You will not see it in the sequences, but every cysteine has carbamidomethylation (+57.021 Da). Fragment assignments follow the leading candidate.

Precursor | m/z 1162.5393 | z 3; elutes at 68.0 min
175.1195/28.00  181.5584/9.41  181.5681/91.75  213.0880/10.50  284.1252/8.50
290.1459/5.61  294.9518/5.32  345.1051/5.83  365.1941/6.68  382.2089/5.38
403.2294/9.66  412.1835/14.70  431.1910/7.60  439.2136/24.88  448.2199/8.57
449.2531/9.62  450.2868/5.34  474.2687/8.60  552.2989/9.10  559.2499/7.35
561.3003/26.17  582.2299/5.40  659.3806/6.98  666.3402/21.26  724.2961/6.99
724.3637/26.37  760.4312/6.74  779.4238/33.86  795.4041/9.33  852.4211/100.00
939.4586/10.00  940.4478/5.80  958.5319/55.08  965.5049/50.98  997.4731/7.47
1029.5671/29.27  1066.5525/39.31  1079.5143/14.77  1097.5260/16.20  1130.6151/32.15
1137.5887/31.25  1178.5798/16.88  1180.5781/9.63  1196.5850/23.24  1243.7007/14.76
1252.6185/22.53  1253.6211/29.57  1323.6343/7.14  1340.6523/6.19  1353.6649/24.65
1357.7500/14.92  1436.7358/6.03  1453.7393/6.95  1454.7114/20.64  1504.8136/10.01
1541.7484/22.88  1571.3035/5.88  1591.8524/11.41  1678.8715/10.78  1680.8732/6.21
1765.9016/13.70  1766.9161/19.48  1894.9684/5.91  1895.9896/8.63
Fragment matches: y1 +R = 175.1195; y2 +D = 290.1459; y3 +L = 403.2294; y4 +A = 474.2687; y5 +S = 561.3003; y6 +Y = 724.3637; y7 +A = 795.4041; y8 +G = 852.4211; y9 +I = 965.5049; y10 +T = 1066.5525; y11 +A = 1137.5887; y12 +D = 1252.6185; y13 +T = 1353.6649; y14 +T = 1454.7114; y15 +S = 1541.7484; b3 +MK[Acetyl]H = 439.2136; b4 +L = 552.2989; b5 +N = 666.3402; b6 +I = 779.4238; b7 +C = 939.4586; b9 +GT = 1097.5260; b10 +V = 1196.5850; b11 +G = 1253.6211; b12 +S = 1340.6523; b13 +I = 1453.7393; b9-18 = 1079.5143; b10-18 = 1178.5798; b12-17 = 1323.6343; int DND = 345.1051; int HLN = 365.1941
Candidate peptides:
1. MK[Acetyl]HLNICGTVGSIDNDM[Oxidation]STTDATIGAYSALDR, very high
Mods: acetylation on K2 and oxidation on M17 | Intensity explained: 58% | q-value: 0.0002 | Species: Saccharomyces cerevisiae | Order taken from the database: M1-H3, G8-T9, D14-M17
Probably mixed in: FPDAQSSSFNLTAPTTASNLVR, charge 2, m/z 1162.58; its peaks: b4 = 431.1910; b5 = 559.2499; y6 = 659.3806; y7 = 760.4312; y9 = 958.5319; y10 = 1029.5671; y11 = 1130.6151; y12 = 1243.7007; y13 = 1357.7500; y14 = 1504.8136; y15 = 1591.8524; y16 = 1678.8715; y17 = 1765.9016

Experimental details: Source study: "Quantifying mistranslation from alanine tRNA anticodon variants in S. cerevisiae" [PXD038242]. The material is from Saccharomyces cerevisiae. Conditions of this sample: material: cells; medium: medium lacking leucine and uracil. The digestion used trypsin. Run on Orbitrap Eclipse, fragmented with HCD.